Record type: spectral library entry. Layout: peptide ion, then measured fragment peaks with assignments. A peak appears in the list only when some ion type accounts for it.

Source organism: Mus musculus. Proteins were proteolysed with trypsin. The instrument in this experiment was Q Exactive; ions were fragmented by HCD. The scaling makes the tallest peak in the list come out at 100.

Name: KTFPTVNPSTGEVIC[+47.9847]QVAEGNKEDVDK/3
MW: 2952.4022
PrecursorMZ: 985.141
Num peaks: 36
262.138 45 y2
361.206 27 y3
377.216 10 b3
379.125 7 int(C[+47.9847]QV)
393.140 9 int(IC[+47.9847]Q)
412.219 9 int(PTVN)
452.720 20 y8++
476.234 33 y4
508.235 24 y9-H2O++
517.244 12 y9++
552.760 88 y10++
571.272 24 int(PSTGEV)
587.268 11 y5-H2O
602.291 49 y11++
605.272 23 y5
656.371 7 b6-H2O
657.808 22 y12-NH3++
666.328 28 y12++
674.385 39 b6
733.373 25 y6
741.830 7 y13++
771.402 9 b7-NH3
788.428 40 b7
904.433 100 y8
1015.458 13 y9-H2O
1033.477 49 y9
1073.557 21 b10
1087.485 17 y10-NH3
1104.513 73 y10
1203.584 27 y11
1259.622 34 b12
1358.693 42 b13
1471.766 39 b14
1482.626 31 y13
1595.731 8 y14
1694.774 9 y15
Confidence: probable, 90%